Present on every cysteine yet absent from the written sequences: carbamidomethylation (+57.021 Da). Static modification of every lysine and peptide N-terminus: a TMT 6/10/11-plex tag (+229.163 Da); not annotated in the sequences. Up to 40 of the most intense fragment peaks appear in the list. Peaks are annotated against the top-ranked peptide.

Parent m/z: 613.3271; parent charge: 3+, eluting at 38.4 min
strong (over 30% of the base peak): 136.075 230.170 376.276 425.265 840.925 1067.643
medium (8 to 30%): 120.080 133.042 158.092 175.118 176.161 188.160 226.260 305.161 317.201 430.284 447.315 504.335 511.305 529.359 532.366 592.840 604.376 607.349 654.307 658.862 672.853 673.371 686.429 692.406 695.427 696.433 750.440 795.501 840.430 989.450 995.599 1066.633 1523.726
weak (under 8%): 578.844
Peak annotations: 120.080 -> immonium F; 133.042 -> immonium C(cam); 136.075 -> immonium Y; 158.092 -> y1-NH3; 175.118 -> y1; 230.170 -> tag ion; 305.161 -> y2-NH3; 425.265 -> b3²⁺; 511.305 -> b5²⁺; 592.840 -> b6²⁺; 654.307 -> y5; 672.853 -> b7²⁺; 989.450 -> y8
Matches:
#1 FKDTAYCATFR, probability 0.99
PTMs: only the fixed ones
Chemical formula: C78[13C]8H130N18[15N]2O22S
Calculated monoisotopic mass: 1836.9598 Da
Error: -0.2 ppm
Share of listed intensity explained: 44%
Bond coverage: 5 of 10
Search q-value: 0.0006
Species: Homo sapiens
Measured neutral mass: 1836.959 Da
Order not fixed by the main ion series: F1-D3, T4-A5, A8-F10

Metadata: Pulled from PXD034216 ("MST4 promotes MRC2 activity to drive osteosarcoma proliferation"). This sample is of Homo sapiens origin. The sample: strain: SaOS-2; material: osteosarcoma cells; tmt mix: MST4 overexpression and empty vector control, three replicates each. Protease for the digest: trypsin. Mass spectrometer Orbitrap Fusion, fragmentation HCD.